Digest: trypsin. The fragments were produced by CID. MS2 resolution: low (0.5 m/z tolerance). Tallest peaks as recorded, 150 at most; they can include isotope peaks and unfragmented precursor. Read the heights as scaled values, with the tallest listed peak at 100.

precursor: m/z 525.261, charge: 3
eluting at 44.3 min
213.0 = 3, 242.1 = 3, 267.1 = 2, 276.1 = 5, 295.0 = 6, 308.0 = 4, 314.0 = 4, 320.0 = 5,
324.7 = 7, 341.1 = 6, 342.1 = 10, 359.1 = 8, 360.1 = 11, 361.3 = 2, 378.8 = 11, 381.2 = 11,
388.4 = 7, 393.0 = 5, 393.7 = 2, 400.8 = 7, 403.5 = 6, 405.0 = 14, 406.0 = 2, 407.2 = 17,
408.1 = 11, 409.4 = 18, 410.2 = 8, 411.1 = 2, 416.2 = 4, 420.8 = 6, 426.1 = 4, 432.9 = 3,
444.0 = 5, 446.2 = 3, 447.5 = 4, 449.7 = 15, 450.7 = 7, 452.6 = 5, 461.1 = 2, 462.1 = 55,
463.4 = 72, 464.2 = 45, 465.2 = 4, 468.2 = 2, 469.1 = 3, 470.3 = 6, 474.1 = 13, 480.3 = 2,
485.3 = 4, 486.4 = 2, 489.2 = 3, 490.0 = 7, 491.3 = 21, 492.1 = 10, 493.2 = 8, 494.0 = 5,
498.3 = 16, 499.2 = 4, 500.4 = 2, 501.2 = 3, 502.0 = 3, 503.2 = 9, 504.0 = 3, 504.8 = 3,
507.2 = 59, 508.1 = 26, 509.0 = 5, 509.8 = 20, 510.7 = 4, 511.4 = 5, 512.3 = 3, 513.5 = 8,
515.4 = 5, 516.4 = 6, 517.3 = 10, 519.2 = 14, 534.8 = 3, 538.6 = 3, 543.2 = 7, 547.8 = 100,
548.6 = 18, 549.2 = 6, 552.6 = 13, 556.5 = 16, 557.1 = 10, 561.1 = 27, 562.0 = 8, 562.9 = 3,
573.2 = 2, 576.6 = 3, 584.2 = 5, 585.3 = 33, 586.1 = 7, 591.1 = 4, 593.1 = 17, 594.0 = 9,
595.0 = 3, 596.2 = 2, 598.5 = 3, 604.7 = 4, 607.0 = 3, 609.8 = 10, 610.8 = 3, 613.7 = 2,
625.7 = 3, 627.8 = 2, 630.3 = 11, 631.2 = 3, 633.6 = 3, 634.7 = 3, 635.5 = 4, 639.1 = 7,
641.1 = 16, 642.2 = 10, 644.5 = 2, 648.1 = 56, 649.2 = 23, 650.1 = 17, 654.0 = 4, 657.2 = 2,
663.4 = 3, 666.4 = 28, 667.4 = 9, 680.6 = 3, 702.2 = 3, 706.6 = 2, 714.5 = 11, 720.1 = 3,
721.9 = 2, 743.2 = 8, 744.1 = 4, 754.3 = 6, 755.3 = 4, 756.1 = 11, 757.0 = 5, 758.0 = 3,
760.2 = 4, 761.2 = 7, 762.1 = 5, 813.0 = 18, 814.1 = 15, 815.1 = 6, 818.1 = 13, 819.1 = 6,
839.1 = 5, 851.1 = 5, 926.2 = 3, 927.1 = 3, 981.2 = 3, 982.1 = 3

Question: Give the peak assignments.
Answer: b2+ at 320.0 | y7++ at 381.2 | y3+ at 405.0 | b7++ at 407.2 | y8++ at 409.4 | y4+ at 462.1 | b8++ at 463.4 | y9++ at 491.3 | b9++ at 507.2 | precursor-H2O+++ at 519.2 | y10++ at 547.8 | b10++ at 556.5 | y5+ at 561.1 | y5+ 13C at 562.0 | b11++ at 585.3 | b5+ at 593.1 | y6+ at 648.1 | y6+ 13C at 649.2 | b13++ at 714.5 | b8+ at 926.2

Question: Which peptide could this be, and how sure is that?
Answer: RYCGIYGISVGEEK
Estimated confidence: 99%

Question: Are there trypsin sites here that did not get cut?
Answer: 1 (after R1).

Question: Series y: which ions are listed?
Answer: y3, y4, y5, y6, y7, y8, y9 and y10.

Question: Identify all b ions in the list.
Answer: b2, b5, b7, b8, b9, b10, b11 and b13.